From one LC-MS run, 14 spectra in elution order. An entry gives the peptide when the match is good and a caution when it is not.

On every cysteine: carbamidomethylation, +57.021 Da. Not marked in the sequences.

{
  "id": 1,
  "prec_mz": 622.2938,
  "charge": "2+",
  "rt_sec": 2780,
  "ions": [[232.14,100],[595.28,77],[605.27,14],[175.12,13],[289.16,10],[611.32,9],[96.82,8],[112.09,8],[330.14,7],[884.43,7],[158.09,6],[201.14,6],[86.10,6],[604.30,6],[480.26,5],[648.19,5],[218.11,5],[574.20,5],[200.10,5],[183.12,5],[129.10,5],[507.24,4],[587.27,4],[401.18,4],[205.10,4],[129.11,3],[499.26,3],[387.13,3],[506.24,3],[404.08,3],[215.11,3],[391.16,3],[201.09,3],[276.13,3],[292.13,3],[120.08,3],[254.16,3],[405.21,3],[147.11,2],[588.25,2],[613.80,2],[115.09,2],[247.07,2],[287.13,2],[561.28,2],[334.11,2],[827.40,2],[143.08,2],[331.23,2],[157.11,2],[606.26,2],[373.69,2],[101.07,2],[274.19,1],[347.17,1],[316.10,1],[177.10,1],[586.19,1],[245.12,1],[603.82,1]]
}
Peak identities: no ion series assigned
Putative peptide: unknown

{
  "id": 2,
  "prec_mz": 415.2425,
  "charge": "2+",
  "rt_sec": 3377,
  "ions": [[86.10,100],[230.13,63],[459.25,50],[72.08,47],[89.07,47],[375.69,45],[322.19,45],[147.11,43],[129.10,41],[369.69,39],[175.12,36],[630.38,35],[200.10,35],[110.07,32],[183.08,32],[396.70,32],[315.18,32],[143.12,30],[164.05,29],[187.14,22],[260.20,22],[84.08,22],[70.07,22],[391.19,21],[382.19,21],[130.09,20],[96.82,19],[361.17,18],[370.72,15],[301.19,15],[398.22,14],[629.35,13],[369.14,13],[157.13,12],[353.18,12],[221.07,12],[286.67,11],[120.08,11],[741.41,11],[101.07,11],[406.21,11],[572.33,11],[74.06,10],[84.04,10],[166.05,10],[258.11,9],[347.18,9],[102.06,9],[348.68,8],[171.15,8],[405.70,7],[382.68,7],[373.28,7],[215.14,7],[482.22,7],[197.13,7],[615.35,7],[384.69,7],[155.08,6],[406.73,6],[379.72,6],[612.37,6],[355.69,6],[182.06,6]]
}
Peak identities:
ion	m/z
imm E-H2O	84.04
imm K-NH3	84.08
imm L/I	86.10
imm Q	101.07
imm E	102.06
y1-H2O	129.10
y1-NH3	130.09
y1	147.11
b2-NH3	183.08
b2	200.10
y2	260.20
y6-H2O++	370.72
y3	373.28
y6++	379.72
precursor-NH3++	406.73
y5-H2O	612.37
y5	630.38
y6-NH3	741.41
Putative peptide: AQEQLLK
Estimated probability: 75%

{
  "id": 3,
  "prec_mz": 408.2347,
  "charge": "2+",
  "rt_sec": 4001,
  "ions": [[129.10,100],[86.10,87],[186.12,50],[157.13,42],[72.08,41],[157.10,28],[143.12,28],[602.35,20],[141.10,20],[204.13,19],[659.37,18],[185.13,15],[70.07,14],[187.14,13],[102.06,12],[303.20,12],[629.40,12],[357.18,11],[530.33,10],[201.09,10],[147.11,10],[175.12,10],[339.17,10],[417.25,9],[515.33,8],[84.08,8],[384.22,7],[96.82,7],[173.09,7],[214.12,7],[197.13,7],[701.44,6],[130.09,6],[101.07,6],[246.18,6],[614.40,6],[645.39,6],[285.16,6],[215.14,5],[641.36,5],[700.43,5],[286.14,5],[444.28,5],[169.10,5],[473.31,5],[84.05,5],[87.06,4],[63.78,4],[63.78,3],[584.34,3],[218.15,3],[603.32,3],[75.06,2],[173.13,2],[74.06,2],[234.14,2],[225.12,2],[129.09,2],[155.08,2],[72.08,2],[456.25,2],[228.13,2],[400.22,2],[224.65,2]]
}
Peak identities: no ion series assigned
Putative peptide: no confident match

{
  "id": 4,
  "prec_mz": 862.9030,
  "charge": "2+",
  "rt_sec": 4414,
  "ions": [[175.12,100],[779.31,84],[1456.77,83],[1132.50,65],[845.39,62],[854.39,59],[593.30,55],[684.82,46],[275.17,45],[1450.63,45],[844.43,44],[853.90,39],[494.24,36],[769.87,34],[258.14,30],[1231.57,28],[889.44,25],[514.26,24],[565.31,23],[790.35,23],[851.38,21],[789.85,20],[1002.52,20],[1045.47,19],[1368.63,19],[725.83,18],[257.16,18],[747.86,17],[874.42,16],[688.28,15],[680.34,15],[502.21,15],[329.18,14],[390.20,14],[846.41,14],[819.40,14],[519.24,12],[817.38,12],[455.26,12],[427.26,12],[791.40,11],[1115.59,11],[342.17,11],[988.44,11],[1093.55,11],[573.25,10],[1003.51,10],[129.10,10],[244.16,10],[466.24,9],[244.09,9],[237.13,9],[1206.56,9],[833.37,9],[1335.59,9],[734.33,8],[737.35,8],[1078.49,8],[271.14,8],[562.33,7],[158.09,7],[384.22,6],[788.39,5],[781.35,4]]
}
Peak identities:
ion	m/z
y1-H2O	129.10
HV internal	237.13
b3	244.09
y2-H2O	257.16
y2-NH3	258.14
y2	275.17
y3	390.20
a5	466.24
b5	494.24
y4-NH3	502.21
y4	519.24
a6	565.31
b6	593.30
b7	680.34
y12++	684.82
b14++	725.83
b8	737.35
y14++	769.87
b15-NH3++	781.35
b15++	789.85
b15++ isotope	790.35
y7-H2O	833.37
y7	851.38
precursor-H2O++	853.90
precursor-NH3++	854.39
b9	874.42
y8	988.44
y9	1045.47
b11	1078.49
y10	1132.50
b12	1206.56
y11	1231.57
b13	1335.59
y12	1368.63
b14	1450.63
Putative peptide: GEGIHVSGHGFQEDQK
Estimated probability: 99%

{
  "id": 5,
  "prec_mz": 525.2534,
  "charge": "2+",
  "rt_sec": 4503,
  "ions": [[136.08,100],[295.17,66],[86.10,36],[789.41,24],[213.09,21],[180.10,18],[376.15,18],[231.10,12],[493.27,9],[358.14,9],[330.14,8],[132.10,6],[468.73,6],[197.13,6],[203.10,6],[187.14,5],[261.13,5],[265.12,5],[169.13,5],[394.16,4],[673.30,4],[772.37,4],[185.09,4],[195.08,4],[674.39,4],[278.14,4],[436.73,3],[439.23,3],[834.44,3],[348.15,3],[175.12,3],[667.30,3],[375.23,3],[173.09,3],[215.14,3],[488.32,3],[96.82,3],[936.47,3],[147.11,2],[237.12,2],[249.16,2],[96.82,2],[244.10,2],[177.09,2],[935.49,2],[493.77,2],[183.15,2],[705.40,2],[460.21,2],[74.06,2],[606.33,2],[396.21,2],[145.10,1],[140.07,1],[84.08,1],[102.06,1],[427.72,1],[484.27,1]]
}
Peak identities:
ion	m/z
imm T	74.06
y2	177.09
y3	278.14
b6	673.30
b7	772.37
Putative peptide: GRSDAWVTAS
Estimated probability: 30%

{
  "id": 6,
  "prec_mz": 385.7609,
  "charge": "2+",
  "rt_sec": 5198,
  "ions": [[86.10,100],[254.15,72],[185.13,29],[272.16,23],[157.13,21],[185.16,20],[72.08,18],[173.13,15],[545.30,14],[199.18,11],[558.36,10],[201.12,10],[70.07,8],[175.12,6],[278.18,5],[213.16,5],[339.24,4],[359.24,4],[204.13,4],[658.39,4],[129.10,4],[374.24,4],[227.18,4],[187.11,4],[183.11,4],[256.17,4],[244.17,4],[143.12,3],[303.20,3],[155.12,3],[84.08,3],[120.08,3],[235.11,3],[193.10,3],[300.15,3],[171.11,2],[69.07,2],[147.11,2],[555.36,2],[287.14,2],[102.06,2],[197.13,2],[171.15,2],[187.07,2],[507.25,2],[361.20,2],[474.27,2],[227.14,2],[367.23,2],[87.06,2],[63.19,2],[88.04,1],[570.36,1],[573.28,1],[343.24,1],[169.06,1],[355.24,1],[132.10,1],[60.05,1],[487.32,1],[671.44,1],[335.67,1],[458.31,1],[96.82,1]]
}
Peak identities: no ion series assigned
Putative peptide: unknown

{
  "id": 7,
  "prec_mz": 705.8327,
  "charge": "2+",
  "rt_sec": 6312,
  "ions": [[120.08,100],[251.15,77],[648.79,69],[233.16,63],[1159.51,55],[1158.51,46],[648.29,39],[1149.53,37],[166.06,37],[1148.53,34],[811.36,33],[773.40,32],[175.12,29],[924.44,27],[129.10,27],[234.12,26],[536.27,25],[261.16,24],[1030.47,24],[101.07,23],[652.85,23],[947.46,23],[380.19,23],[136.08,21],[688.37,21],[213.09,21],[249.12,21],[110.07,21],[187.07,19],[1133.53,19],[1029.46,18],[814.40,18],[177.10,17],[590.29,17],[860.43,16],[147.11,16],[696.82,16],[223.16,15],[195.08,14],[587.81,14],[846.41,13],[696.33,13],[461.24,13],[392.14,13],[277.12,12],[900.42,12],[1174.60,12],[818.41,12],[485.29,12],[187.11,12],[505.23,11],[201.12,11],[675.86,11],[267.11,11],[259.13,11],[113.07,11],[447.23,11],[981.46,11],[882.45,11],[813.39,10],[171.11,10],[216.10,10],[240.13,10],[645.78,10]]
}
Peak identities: no ion series assigned
Putative peptide: unassigned
Part of the spectrum fits: FEDASSPLMEQR (2+, m/z 705.32): y1 175.12, b2 277.12, b3 392.14, y6 773.40, y7 860.43, y8 947.46, y10 1133.53

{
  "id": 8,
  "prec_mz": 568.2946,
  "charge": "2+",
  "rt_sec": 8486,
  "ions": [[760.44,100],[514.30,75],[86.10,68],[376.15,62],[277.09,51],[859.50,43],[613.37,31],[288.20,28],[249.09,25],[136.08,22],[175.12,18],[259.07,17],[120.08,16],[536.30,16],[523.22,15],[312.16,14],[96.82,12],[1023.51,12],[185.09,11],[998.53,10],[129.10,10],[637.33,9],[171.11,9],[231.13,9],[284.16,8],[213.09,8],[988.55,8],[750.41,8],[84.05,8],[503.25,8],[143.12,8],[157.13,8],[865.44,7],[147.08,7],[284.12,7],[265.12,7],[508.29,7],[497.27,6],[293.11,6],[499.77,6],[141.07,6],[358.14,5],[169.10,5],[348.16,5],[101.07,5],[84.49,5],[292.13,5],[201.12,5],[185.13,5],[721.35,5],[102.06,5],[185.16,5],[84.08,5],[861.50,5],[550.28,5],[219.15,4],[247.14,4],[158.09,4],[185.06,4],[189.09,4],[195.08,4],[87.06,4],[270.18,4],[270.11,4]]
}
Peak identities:
ion	m/z
imm E-H2O	84.05
imm L/I	86.10
imm E	102.06
imm F	120.08
y1-NH3	158.09
y1	175.12
b2-CH4SO	213.09
VF-CO internal	219.15
VF internal	247.14
a2	249.09
b2-H2O	259.07
b2	277.09
y2	288.20
b3-CH4SO	312.16
a3	348.16
b3	376.15
y4-NH3	497.27
y4	514.30
b4	523.22
precursor-CH4SO++	536.30
y5	613.37
y6	760.44
y7	859.50
y8	988.55
Putative peptide: M[Oxidation]EVFVPELR
Estimated probability: 99%
Probably mixed in: IGTDLEGYIR (2+, m/z 568.80): b2 171.11, y4 508.29, y5 637.33, y6 750.41, y7 865.44, y9 1023.51

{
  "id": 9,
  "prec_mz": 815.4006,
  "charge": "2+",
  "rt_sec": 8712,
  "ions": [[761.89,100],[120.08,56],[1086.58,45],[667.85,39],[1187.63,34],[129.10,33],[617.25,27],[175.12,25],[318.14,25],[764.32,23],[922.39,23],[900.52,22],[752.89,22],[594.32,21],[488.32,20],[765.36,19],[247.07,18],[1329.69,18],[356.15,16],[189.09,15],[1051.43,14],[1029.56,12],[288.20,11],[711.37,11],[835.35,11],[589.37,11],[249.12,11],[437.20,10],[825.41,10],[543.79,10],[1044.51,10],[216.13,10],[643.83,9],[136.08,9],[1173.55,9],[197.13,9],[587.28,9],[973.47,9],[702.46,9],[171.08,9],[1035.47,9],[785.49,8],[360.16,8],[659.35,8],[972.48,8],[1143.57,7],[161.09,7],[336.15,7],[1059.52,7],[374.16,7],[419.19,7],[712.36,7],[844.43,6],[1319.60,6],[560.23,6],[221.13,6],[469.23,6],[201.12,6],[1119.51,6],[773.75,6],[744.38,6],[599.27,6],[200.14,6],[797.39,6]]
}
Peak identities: no ion series assigned
Putative peptide: not identified

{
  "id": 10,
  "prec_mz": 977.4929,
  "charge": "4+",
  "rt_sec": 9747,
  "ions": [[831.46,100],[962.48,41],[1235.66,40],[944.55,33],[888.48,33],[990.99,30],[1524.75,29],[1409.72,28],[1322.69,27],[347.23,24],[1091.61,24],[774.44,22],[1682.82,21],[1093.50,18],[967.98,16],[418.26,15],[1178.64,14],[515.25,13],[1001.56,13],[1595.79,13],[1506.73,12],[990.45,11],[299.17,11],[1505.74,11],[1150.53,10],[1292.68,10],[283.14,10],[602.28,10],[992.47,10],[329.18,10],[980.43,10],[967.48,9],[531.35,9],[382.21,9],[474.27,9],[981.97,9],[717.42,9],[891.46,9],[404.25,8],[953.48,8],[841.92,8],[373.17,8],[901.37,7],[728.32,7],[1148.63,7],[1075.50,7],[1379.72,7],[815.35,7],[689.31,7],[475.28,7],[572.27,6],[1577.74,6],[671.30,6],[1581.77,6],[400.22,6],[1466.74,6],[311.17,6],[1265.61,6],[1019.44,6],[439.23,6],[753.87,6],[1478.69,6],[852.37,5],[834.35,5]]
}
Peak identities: no ion series assigned
Putative peptide: unknown

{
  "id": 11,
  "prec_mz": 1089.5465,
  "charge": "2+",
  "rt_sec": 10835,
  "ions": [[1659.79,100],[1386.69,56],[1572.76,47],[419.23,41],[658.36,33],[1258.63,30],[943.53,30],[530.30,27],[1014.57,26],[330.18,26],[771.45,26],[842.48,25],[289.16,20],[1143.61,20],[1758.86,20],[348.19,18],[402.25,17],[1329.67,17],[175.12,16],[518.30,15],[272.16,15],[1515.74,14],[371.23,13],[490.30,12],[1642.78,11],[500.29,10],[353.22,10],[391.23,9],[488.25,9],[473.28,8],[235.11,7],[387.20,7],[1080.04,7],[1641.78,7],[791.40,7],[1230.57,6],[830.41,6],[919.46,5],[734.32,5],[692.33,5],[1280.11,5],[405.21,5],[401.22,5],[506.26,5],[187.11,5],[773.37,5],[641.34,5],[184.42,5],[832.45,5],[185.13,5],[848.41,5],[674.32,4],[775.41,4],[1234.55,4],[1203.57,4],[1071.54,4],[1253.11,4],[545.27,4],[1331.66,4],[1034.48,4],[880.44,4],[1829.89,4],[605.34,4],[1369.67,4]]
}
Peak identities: no ion series assigned
Putative peptide: unidentified

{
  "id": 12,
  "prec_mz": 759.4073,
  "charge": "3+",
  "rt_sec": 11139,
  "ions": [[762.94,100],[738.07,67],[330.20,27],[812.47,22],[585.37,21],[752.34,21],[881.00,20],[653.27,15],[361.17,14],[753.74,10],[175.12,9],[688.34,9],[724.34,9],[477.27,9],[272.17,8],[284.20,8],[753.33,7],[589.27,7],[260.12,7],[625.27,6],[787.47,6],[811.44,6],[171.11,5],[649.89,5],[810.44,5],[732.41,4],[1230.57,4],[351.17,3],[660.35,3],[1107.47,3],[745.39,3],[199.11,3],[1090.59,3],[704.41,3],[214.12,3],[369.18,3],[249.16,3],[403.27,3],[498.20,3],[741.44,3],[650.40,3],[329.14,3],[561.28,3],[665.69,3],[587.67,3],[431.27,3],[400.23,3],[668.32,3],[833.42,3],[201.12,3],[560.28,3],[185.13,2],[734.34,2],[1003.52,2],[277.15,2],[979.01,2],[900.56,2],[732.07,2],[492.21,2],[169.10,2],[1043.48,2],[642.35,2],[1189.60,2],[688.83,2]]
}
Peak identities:
ion	m/z
GL internal	171.11
y1	175.12
PT internal	199.11
LS internal	201.12
b4-H2O	351.17
b4	369.18
b5-H2O	498.20
y10++	585.37
b6-CH4SO	589.27
y11++	649.89
b6	653.27
y17+++	665.69
b7-CH4SO	688.34
b12++	688.83
a7	724.34
precursor-CH4SO+++	738.07
b7	752.34
y13++	762.94
y7	787.47
y14++	812.47
y15++	881.00
b10-CH4SO	1043.48
b10	1107.47
Putative peptide: [Gln->pyro-Glu]-QGLSM[Oxidation]HVPEELRLPTLTTVR
Estimated probability: 90%

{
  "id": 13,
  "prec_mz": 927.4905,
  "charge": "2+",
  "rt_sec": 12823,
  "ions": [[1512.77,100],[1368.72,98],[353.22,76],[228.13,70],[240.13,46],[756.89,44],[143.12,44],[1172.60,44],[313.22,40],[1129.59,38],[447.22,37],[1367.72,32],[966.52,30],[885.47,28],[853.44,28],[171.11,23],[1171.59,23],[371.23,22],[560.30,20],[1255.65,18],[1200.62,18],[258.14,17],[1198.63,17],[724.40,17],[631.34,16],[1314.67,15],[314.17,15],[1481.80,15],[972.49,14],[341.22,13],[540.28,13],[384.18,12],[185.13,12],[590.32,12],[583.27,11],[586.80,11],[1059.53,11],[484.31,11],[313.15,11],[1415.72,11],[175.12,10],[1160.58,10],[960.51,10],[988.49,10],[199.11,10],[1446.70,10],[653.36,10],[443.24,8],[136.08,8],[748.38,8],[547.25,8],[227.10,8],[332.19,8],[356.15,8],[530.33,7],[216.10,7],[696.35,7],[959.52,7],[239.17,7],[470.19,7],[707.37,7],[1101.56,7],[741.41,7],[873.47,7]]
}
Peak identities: no ion series assigned
Putative peptide: unassigned

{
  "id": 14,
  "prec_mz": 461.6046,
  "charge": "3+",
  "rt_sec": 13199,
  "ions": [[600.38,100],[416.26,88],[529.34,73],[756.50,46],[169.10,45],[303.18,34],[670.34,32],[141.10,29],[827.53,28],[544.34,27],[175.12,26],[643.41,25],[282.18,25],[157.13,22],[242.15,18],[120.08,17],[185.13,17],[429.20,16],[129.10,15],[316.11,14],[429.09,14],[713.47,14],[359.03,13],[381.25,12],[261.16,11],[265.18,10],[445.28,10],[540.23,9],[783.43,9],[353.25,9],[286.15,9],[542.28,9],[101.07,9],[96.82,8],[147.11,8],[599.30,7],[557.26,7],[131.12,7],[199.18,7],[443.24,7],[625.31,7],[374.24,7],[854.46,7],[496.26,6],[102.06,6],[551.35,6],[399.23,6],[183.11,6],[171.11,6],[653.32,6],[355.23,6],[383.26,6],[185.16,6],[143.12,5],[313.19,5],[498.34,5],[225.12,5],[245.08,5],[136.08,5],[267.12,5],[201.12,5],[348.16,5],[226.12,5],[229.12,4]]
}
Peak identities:
ion	m/z
imm Q	101.07
imm E	102.06
AL-CO internal	157.13
y1	175.12
AL internal	185.13
LD-CO internal	201.12
b2-NH3	225.12
LD internal	229.12
b2	242.15
DE internal	245.08
y4++	265.18
y2-NH3	286.15
y2	303.18
DEA internal	316.11
b3	355.23
y3-NH3	399.23
y3	416.26
LDEA internal	429.20
y4	529.34
b5	599.30
y5	600.38
b6-NH3	653.32
b6	670.34
y6	713.47
b7	783.43
b8	854.46
Putative peptide: LQLDEALALLQR
Estimated probability: 99%

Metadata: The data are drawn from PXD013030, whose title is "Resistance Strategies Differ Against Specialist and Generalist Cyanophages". The sample: organism: Synechococcus; treatment: uninfected. The digestion used trypsin. Fragmentation was carried out by HCD, with Q Exactive as the instrument.